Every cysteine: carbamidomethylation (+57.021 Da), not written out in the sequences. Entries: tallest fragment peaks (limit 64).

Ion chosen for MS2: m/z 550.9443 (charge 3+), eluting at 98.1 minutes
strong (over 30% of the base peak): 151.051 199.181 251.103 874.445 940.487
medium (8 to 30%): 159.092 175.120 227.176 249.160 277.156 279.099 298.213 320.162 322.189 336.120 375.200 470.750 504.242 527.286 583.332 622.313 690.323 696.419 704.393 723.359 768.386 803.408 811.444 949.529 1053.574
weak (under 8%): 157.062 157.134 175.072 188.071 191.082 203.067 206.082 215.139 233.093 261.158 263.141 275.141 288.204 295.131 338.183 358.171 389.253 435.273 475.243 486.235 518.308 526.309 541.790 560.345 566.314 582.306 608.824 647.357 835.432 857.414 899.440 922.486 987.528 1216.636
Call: DYGVYLEDLGHTLR, probability 0.99
Modified residues: none
Formula: C74H111N19O24
Theoretical neutral mass: 1649.8049 Da
Intensity explained: 48%
Observed mass: 1649.811 Da
Ions assigned:
ion	m/z
y1	175.120
internal TL	215.139
internal YL-CO	249.160
a2	251.103
internal VY	263.141
internal YL	277.156
b2	279.099
y2	288.204
internal YGV	320.162
b3	336.120
y3	389.253
y8^2	470.750
y4	526.309
y9^2	527.286
y5	583.332
y10^2	608.824
y6	696.419
y7	811.444
y8-H2O	922.486
y8	940.487
y9	1053.574
y10	1216.636

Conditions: The analysed material came from Bombyx mori. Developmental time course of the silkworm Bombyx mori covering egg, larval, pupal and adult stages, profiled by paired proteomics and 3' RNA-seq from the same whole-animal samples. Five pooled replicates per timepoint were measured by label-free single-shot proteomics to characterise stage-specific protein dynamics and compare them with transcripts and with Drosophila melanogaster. Experimental condition: material: whole animal; time: pupa, day 3 post-pupation; stage: pupa. Peptides were produced with trypsin as the protease. Acquired on Orbitrap Exploris 480 with HCD.